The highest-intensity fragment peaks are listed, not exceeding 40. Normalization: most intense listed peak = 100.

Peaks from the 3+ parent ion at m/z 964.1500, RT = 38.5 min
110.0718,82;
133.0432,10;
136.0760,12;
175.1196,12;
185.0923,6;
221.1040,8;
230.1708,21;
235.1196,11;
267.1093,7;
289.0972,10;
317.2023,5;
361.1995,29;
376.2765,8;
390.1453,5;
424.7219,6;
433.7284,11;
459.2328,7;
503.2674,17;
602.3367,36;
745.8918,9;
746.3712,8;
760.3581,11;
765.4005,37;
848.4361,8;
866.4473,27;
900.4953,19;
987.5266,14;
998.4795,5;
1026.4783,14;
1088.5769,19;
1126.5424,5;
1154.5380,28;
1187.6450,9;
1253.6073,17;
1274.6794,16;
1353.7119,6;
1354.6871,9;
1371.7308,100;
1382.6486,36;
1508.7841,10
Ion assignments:
- y1 +R, 175.1196
- y2 +W, 361.1995
- y7, 900.4953
- y8 +S, 987.5266
- y9 +T, 1088.5769
- y10 +V, 1187.6450
- y11 +S, 1274.6794
- y12 +P, 1371.7308
- y13 +H, 1508.7841
- b1 +(+229.16)-S, 317.2023
- b3 +GE, 503.2674
- b4 +V, 602.3367
- b5 +Y, 765.4005
- b6 +T, 866.4473
- b7 +C(+57.02), 1026.4783
- b8 +Q, 1154.5380
- b9 +V, 1253.6073
- b10 +E, 1382.6486
- b11^2 +H, 760.3581
- y12-H2O, 1353.7119
- y13-H2O^2, 745.8918
- b6-H2O, 848.4361
- a7, 998.4795
- a8, 1126.5424
- PS internal, 185.0923
- HP internal, 235.1196
- EH internal, 267.1093
- C(+57.02)Q internal, 289.0972
- TC(+57.02)Q internal, 390.1453
- H immonium, 110.0718
- C(cam) immonium, 133.0432
- Y immonium, 136.0760
- tag ion, 230.1708
Sequence: (+229.16)-SGEVYTC(+57.02)QVEHPSVTSPLTVEWR
Estimated confidence: 99%
Mods: a TMT 6/10/11-plex tag on the N-terminus and carbamidomethylation on C7 | Theoretical neutral mass: 2889.4170 Da | Precursor mass error: +3.9 ppm | Intensity explained: 92% | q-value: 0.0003 | Measured neutral mass: 2889.428 Da | Stretches of unproven order: G2-E3, P17-E21

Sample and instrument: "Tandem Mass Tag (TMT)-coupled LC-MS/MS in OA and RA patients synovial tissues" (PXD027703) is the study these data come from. This sample is of Homo sapiens origin. Sample details: run type: fraction series; material: synovial tissue; mixed groups: rheumatoid arthritis pools and osteoarthritis pools; extract: high pH reversed-phase peptide fraction. Proteolysis: trypsin. These are HCD spectra acquired on Q Exactive.